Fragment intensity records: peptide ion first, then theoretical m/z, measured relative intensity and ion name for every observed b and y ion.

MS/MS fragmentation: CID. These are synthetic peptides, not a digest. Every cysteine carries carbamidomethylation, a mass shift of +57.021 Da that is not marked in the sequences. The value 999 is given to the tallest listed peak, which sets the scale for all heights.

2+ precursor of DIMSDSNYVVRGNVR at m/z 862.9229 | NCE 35
274.187	10 "y(2)";
360.159	19 "b(3)";
388.230	22 "y(3)";
400.248	11 "y(7)^2";
445.252	109 "y(4)";
447.191	18 "b(4)";
481.780	24 "y(8)^2";
538.802	18 "y(9)^2";
562.218	11 "b(5)";
582.318	739 "y(10)^2";
601.353	15 "y(5)";
639.831	39 "y(11)^2";
640.801	24 "b(11)^2";
649.250	23 "b(6)";
669.311	11 "b(12)^2";
683.347	163 "y(12)^2";
700.421	25 "y(6)";
748.867	71 "y(13)^2";
763.293	14 "b(7)";
799.490	147 "y(7)";
805.409	999 "y(14)^2";
926.356	30 "b(8)";
962.553	13 "y(8)";
1025.424	12 "b(9)";
1076.596	5 "y(9)";
1124.493	15 "b(10)";
1163.628	11 "y(10)";
1278.655	14 "y(11)";
1280.594	43 "b(11)";
1337.615	10 "b(12)";
1365.687	3 "y(12)";
1451.658	29 "b(13)";
1550.727	94 "b(14)"

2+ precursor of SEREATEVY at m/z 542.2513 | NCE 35
182.081	160 "y(1)";
217.082	4 "b(2)";
281.150	52 "y(2)";
287.135	1 "b(5)^2";
373.183	15 "b(3)";
402.180	121 "b(7)^2";
410.192	7 "y(3)";
451.714	999 "b(8)^2";
498.735	1 "y(8)^2";
502.226	9 "b(4)";
511.240	32 "y(4)";
573.263	23 "b(5)";
582.277	2 "y(5)";
674.310	27 "b(6)";
711.320	4 "y(6)";
803.353	152 "b(7)";
867.421	6 "y(7)";
902.421	488 "b(8)"

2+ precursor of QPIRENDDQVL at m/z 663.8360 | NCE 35
226.119	20 "b(2)";
231.170	209 "y(2)";
339.203	20 "b(3)";
359.229	151 "y(3)";
427.212	29 "b(7)^2";
474.256	71 "y(4)";
484.725	348 "b(8)^2";
495.304	22 "b(4)";
548.755	364 "b(9)^2";
551.280	32 "y(9)^2";
598.289	999 "b(10)^2";
599.807	79 "y(10)^2";
624.346	72 "b(5)";
703.326	50 "y(6)";
738.389	19 "b(6)";
832.368	28 "y(7)";
853.416	59 "b(7)";
968.443	114 "b(8)";
988.469	171 "y(8)";
1096.502	124 "b(9)";
1101.553	28 "y(9)";
1195.570	6 "b(10)";
1198.606	1 "y(10)"

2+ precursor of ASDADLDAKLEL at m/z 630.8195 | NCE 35
261.145	54 "y(2)";
274.103	57 "b(3)";
345.140	61 "b(4)";
374.229	61 "y(3)";
401.239	4 "y(7)^2";
444.209	12 "b(9)^2";
460.167	112 "b(5)";
494.271	23 "y(9)^2";
500.751	128 "b(10)^2";
502.324	163 "y(4)";
551.785	101 "y(10)^2";
565.272	999 "b(11)^2";
573.251	315 "b(6)";
573.361	315 "y(5)";
595.301	72 "y(11)^2";
688.278	352 "b(7)";
688.388	352 "y(6)";
759.316	127 "b(8)";
801.472	148 "y(7)";
887.411	166 "b(9)";
916.499	135 "y(8)";
987.536	52 "y(9)";
1000.495	255 "b(10)";
1102.563	26 "y(10)";
1129.537	310 "b(11)"

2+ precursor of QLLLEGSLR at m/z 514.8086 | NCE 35
175.119	36 "y(1)";
242.150	128 "b(2)";
281.153	3 "y(5)^2";
288.203	71 "y(2)";
355.234	325 "b(3)";
375.235	74 "y(3)";
394.237	108 "y(7)^2";
432.257	999 "y(4)";
450.779	29 "y(8)^2";
468.318	70 "b(4)";
561.299	794 "y(5)";
597.361	69 "b(5)";
654.382	14 "b(6)";
674.383	593 "y(6)";
741.414	8 "b(7)";
787.467	383 "y(7)";
854.498	15 "b(8)";
900.551	17 "y(8)"

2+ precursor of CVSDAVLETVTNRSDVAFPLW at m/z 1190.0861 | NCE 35
415.234	494 "y(3)";
462.165	8 "b(4)";
533.202	15 "b(5)";
562.302	296 "y(4)";
632.271	15 "b(6)";
633.340	113 "y(5)";
653.333	3 "y(11)^2";
702.867	14 "y(12)^2";
723.356	7 "b(13)^2";
732.408	28 "y(6)";
745.355	29 "b(7)";
753.391	11 "y(13)^2";
766.872	8 "b(14)^2";
817.912	6 "y(14)^2";
824.386	23 "b(15)^2";
847.435	28 "y(7)";
873.920	38 "b(16)^2";
874.398	52 "b(8)";
874.454	52 "y(15)^2";
909.439	71 "b(17)^2";
923.989	18 "y(16)^2";
934.467	40 "y(8)";
959.507	30 "y(17)^2";
975.445	72 "b(9)";
982.973	196 "b(18)^2";
1031.499	92 "b(19)^2";
1060.537	25 "y(19)^2";
1074.514	56 "b(10)";
1088.041	349 "b(20)^2";
1090.568	102 "y(9)";
1175.561	23 "b(11)";
1204.611	80 "y(10)";
1289.604	35 "b(12)";
1305.659	172 "y(11)";
1404.727	55 "y(12)";
1445.705	95 "b(13)";
1505.775	82 "y(13)";
1532.737	58 "b(14)";
1634.817	46 "y(14)";
1647.764	74 "b(15)";
1746.833	412 "b(16)";
1747.901	312 "y(15)";
1817.870	380 "b(17)";
1846.970	11 "y(16)";
1964.938	999 "b(18)"

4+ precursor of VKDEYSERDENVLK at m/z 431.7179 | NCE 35
147.113	28 "y(1)";
172.102	3 "b(3)^2";
180.136	7 "y(3)^2";
228.171	23 "b(2)";
236.624	13 "b(4)^2";
237.158	13 "y(4)^2";
260.197	114 "y(2)";
318.155	244 "b(5)^2";
334.845	4 "y(8)^3";
343.198	27 "b(3)";
359.193	75 "y(6)^2";
359.265	75 "y(3)";
361.671	49 "b(6)^2";
374.840	12 "b(9)^3";
426.193	1 "b(7)^2";
437.243	43 "y(7)^2";
461.225	20 "y(11)^3";
472.240	71 "b(4)";
473.308	55 "y(4)";
488.892	19 "b(12)^3";
501.764	275 "y(8)^2";
504.243	9 "b(8)^2";
526.586	4 "b(13)^3";
545.280	999 "y(9)^2";
561.757	23 "b(9)^2";
602.351	14 "y(5)";
626.812	176 "y(10)^2";
635.304	54 "b(5)";
683.299	333 "b(11)^2";
691.333	5 "y(11)^2";
717.378	11 "y(6)";
722.336	8 "b(6)";
732.834	105 "b(12)^2";
748.847	21 "y(12)^2";
789.376	1 "b(13)^2";
851.378	1 "b(7)";
873.479	1 "y(7)";
1007.479	1 "b(8)";
1089.553	1 "y(9)";
1122.506	1 "b(9)";
1252.617	1 "y(10)"

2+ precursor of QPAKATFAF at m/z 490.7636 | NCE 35
166.086	999 "y(1)";
213.129	36 "b(4)^2";
226.119	152 "b(2)";
237.123	422 "y(2)";
297.156	98 "b(3)";
299.171	16 "b(6)^2";
378.208	193 "y(7)^2";
384.192	402 "y(3)";
408.224	915 "b(8)^2";
425.251	68 "b(4)";
426.734	144 "y(8)^2";
485.239	64 "y(4)";
556.277	393 "y(5)";
597.336	93 "b(6)";
684.372	67 "y(6)";
744.404	136 "b(7)";
755.409	91 "y(7)";
815.441	430 "b(8)";
852.461	16 "y(8)"

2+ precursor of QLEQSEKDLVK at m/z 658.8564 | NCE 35
242.150	191 "b(2)";
246.181	203 "y(2)";
301.697	20 "y(5)^2";
359.265	748 "y(3)";
366.219	7 "y(6)^2";
371.193	291 "b(3)";
422.214	41 "b(7)^2";
473.764	206 "y(8)^2";
474.292	418 "y(4)";
499.251	77 "b(4)";
536.269	149 "b(9)^2";
538.285	363 "y(9)^2";
585.804	314 "b(10)^2";
586.283	165 "b(5)";
594.827	999 "y(10)^2";
602.387	549 "y(5)";
715.326	206 "b(6)";
731.430	203 "y(6)";
818.462	577 "y(7)";
843.421	39 "b(7)";
946.520	449 "y(8)";
958.448	600 "b(8)";
1071.532	228 "b(9)";
1075.563	586 "y(9)";
1170.600	565 "b(10)";
1188.647	43 "y(10)"

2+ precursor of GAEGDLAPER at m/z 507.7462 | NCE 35
175.119	44 "y(1)";
258.108	43 "b(3)";
293.171	6 "y(5)^2";
304.162	14 "y(2)";
315.130	39 "b(4)";
379.196	22 "y(7)^2";
401.214	999 "y(3)";
430.157	161 "b(5)";
443.717	316 "y(8)^2";
472.251	859 "y(4)";
479.235	46 "y(9)^2";
543.241	538 "b(6)";
585.336	262 "y(5)";
614.278	707 "b(7)";
700.362	110 "y(6)";
711.331	13 "b(8)";
757.384	280 "y(7)";
840.373	37 "b(9)";
886.427	44 "y(8)"

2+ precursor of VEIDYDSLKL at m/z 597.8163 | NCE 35
229.118	392 "b(2)";
260.197	83 "y(2)";
288.174	9 "y(5)^2";
342.202	81 "b(3)";
373.281	19 "y(3)";
427.219	2 "y(7)^2";
457.229	79 "b(4)";
460.313	62 "y(4)";
532.269	200 "b(9)^2";
548.282	16 "y(9)^2";
575.340	191 "y(5)";
620.293	48 "b(5)";
735.320	85 "b(6)";
738.403	114 "y(6)";
822.352	47 "b(7)";
853.430	385 "y(7)";
935.436	350 "b(8)";
966.514	999 "y(8)";
1063.531	91 "b(9)";
1095.557	60 "y(9)"

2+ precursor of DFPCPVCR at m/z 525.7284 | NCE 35
175.119	7 "y(1)";
263.103	28 "b(2)";
266.139	1 "y(4)^2";
335.150	8 "y(2)";
360.155	6 "b(3)";
394.681	999 "y(6)^2";
468.215	11 "y(7)^2";
520.186	7 "b(4)";
531.271	31 "y(4)";
617.239	1 "b(5)";
691.301	15 "y(5)";
716.307	4 "b(6)";
788.354	112 "y(6)";
876.338	5 "b(7)"

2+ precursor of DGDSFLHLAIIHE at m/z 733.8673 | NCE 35
285.119	371 "y(2)";
288.083	19 "b(3)";
348.208	11 "y(6)^2";
375.115	30 "b(4)";
398.203	205 "y(3)";
416.737	50 "y(7)^2";
443.209	26 "b(8)^2";
473.279	54 "y(8)^2";
478.727	21 "b(9)^2";
511.287	202 "y(4)";
522.183	60 "b(5)";
535.269	20 "b(10)^2";
546.814	71 "y(9)^2";
582.325	284 "y(5)";
590.330	454 "y(10)^2";
591.811	29 "b(11)^2";
635.267	74 "b(6)";
647.843	108 "y(11)^2";
660.341	729 "b(12)^2";
676.354	500 "y(12)^2";
695.409	283 "y(6)";
772.326	223 "b(7)";
832.468	543 "y(7)";
885.410	316 "b(8)";
945.552	291 "y(8)";
956.447	389 "b(9)";
1069.531	577 "b(10)";
1092.620	79 "y(9)";
1179.652	28 "y(10)";
1182.615	999 "b(11)";
1294.679	6 "y(11)";
1319.674	18 "b(12)";
1351.700	1 "y(12)"